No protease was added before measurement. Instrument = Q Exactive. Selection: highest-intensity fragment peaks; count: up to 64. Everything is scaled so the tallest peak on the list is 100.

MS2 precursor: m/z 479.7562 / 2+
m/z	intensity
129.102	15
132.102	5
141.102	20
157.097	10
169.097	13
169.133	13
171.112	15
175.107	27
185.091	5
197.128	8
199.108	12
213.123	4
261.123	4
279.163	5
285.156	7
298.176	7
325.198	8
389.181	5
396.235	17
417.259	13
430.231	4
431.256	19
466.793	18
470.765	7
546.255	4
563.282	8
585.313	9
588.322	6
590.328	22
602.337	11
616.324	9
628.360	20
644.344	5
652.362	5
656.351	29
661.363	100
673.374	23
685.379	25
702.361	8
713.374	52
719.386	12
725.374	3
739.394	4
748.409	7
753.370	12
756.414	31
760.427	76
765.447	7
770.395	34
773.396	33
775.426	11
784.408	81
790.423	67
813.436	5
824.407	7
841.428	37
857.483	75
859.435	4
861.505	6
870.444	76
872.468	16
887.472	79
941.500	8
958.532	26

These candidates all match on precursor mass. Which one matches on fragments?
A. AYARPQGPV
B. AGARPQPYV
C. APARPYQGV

Final answer: C, APARPYQGV. b and y ions that find a matching peak: 2 for A, 2 for B and 10 for C.

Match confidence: fairly high, 90%
Fragment annotation: [(141.102, "a2"), (157.097, "y2-H2O"), (169.097, "b2"), (175.107, "y2"), (285.156, "y3-H2O"), (325.198, "int(PAR)"), (389.181, "int(PYQ)"), (396.235, "b4"), (546.255, "y5-NH3"), (563.282, "y5"), (585.313, "int(PARPY)"), (628.360, "a6"), (656.351, "b6"), (702.361, "y6-NH3"), (713.374, "int(PARPYQ)"), (719.386, "y6"), (756.414, "a7"), (773.396, "y7-NH3"), (784.408, "b7"), (790.423, "y7"), (813.436, "a8"), (824.407, "b8-NH3"), (841.428, "b8"), (870.444, "y8-NH3"), (887.472, "y8")]
Likely co-fragmented peptide: TPVASRQSL, charge 2, m/z 479.77; its peaks: y1 132.102, b2 199.108, b3 298.176, y5 590.328, y6 661.363, y7 760.427, y8 857.483